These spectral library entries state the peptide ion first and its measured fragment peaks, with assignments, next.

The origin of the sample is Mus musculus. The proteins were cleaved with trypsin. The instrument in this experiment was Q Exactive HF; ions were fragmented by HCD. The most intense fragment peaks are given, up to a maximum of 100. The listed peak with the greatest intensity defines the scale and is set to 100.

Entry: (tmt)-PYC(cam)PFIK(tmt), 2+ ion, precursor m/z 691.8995
120.081 (int. 3) immonium F
124.076 (int. 2)
133.043 (int. 3) immonium C(cam)
136.076 (int. 2) immonium Y
159.133 (int. 2)
172.107 (int. 2)
173.150 (int. 6)
175.119 (int. 2)
175.156 (int. 4)
186.153 (int. 10)
188.160 (int. 14)
217.134 (int. 5) int PF-28
218.150 (int. 2)
229.168 (int. 3)
230.170 (int. 100) intact tag
230.176 (int. 9)
233.129 (int. 2)
245.129 (int. 7) int PF
248.181 (int. 7)
258.091 (int. 2) int C(cam)P
261.123 (int. 3)
301.423 (int. 5)
301.434 (int. 1)
324.102 (int. 2) int YC(cam)
327.223 (int. 2) b1
358.212 (int. 2) int PFI
359.249 (int. 1) y1-17
376.275 (int. 35) y1
393.159 (int. 2)
405.159 (int. 10) int C(cam)PF
421.154 (int. 5) int YC(cam)P
462.291 (int. 20) a2
489.360 (int. 17) y2
490.286 (int. 20) b2
491.317 (int. 1)
504.319 (int. 1)
507.312 (int. 3)
559.308 (int. 9)
575.354 (int. 3)
576.357 (int. 3)
578.365 (int. 3)
612.371 (int. 2)
622.322 (int. 26) a3
636.429 (int. 6) y3
650.317 (int. 24) b3
665.276 (int. 2)
733.481 (int. 44) y4
747.370 (int. 2) b4
866.444 (int. 11) a5
893.512 (int. 10) y5
894.439 (int. 13) b5
979.527 (int. 4) a6
1007.522 (int. 5) b6
1056.573 (int. 2) y6
1153.628 (int. 5)
1224.665 (int. 6)
1225.666 (int. 10)
1227.672 (int. 8)
Certainty: very high, 99%

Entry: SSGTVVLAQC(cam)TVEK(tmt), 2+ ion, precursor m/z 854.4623
134.993 (int. 3)
136.076 (int. 6)
138.055 (int. 5)
146.157 (int. 3)
157.061 (int. 5) b2-18
159.076 (int. 4) int GT
160.043 (int. 3)
171.149 (int. 4) int VV-28
173.129 (int. 4) int TV-28
173.150 (int. 5)
175.071 (int. 11) b2
175.119 (int. 7)
176.020 (int. 4)
185.129 (int. 5) int LA
185.165 (int. 5) int VL-28
188.160 (int. 4)
194.436 (int. 3)
199.144 (int. 7) int VV
200.103 (int. 17) int AQ
201.123 (int. 13) int TV
212.140 (int. 4)
213.160 (int. 16) int VL
214.082 (int. 7) b3-18
216.363 (int. 3)
228.098 (int. 19)
229.167 (int. 4)
230.170 (int. 100) intact tag
240.134 (int. 13) int GTV-18
244.075 (int. 4)
248.181 (int. 49)
255.171 (int. 4)
258.145 (int. 4) int GTV
282.108 (int. 5)
282.145 (int. 4)
283.459 (int. 3)
287.135 (int. 4)
288.118 (int. 5)
289.096 (int. 5) int QC(cam)
293.064 (int. 4)
297.119 (int. 20)
299.171 (int. 5)
301.419 (int. 7)
301.429 (int. 38)
305.146 (int. 4) a4
315.130 (int. 77) b4-18
327.166 (int. 19)
333.140 (int. 15) b4
345.176 (int. 7) int SGTV
351.166 (int. 5)
369.177 (int. 8)
376.275 (int. 63) y1
378.177 (int. 5)
382.166 (int. 5)
386.204 (int. 8)
387.187 (int. 6)
396.187 (int. 27)
398.241 (int. 4)
404.213 (int. 6) a5
414.198 (int. 44) b5-18
432.209 (int. 13) b5
487.307 (int. 6) y2-18
495.256 (int. 6)
505.318 (int. 61) y2
513.265 (int. 7) b6-18
574.752 (int. 4)
600.307 (int. 4)
604.387 (int. 32) y3
606.394 (int. 4)
607.019 (int. 3)
644.199 (int. 5)
647.421 (int. 3)
677.308 (int. 7)
702.266 (int. 4)
705.434 (int. 30) y4
724.942 (int. 6)
724.975 (int. 7)
810.725 (int. 4)
865.466 (int. 29) y5
914.302 (int. 4)
945.537 (int. 4)
976.494 (int. 14) y6-17
984.908 (int. 4)
993.523 (int. 20) y6
1064.558 (int. 26) y7
1147.860 (int. 4)
1177.643 (int. 7) y8
1254.289 (int. 4)
1276.220 (int. 4)
1592.532 (int. 4)
1633.655 (int. 5)
Certainty: very high, 99%

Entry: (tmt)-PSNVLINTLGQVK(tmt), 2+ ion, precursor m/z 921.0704
120.081 (int. 2)
124.076 (int. 1)
138.055 (int. 1)
148.049 (int. 2)
168.786 (int. 1)
172.076 (int. 1)
173.150 (int. 3)
175.119 (int. 9)
176.160 (int. 7)
186.153 (int. 6)
188.160 (int. 8)
188.166 (int. 2)
193.081 (int. 1)
199.015 (int. 1)
210.122 (int. 2)
213.201 (int. 18)
213.208 (int. 18)
228.134 (int. 2) int IN
229.167 (int. 2)
230.164 (int. 2)
230.170 (int. 100) intact tag
230.176 (int. 5)
248.181 (int. 11)
301.429 (int. 13)
304.901 (int. 1)
313.243 (int. 2)
315.258 (int. 2)
319.746 (int. 2)
323.909 (int. 2)
343.254 (int. 2)
344.213 (int. 10)
349.244 (int. 3)
376.276 (int. 38) y1
382.692 (int. 1)
383.481 (int. 1)
386.260 (int. 5) a2
388.237 (int. 1)
408.411 (int. 2)
414.255 (int. 8) b2
429.303 (int. 6)
433.297 (int. 2)
457.297 (int. 7)
475.327 (int. 2)
475.343 (int. 10) y2
477.303 (int. 2)
482.294 (int. 1)
490.318 (int. 2)
497.369 (int. 1)
500.303 (int. 6) a3
510.287 (int. 1) b3-18
528.298 (int. 27) b3
549.287 (int. 3)
553.856 (int. 1)
556.366 (int. 5)
589.387 (int. 7)
592.129 (int. 1)
599.372 (int. 17) y9-17^2
603.204 (int. 1)
603.403 (int. 2) y3
620.979 (int. 2)
627.367 (int. 30) b4
645.168 (int. 1)
660.425 (int. 19) y4
671.393 (int. 10)
702.472 (int. 2)
712.135 (int. 2)
712.456 (int. 3) a5
720.086 (int. 2)
740.451 (int. 27) b5
758.425 (int. 3)
773.508 (int. 7) y5
825.539 (int. 2) a6
853.535 (int. 16) b6
856.546 (int. 3) y6-18
860.139 (int. 1)
861.433 (int. 2)
874.554 (int. 6) y6
889.476 (int. 3)
893.488 (int. 2)
908.049 (int. 2)
967.577 (int. 7) b7
988.598 (int. 7) y7
1050.616 (int. 2) b8-18
1181.703 (int. 2) b9
1229.663 (int. 2)
1362.766 (int. 2)
1434.028 (int. 2)
1572.978 (int. 2)
1622.816 (int. 2)
1683.997 (int. 3)
1813.119 (int. 2)
Certainty: very high, 99%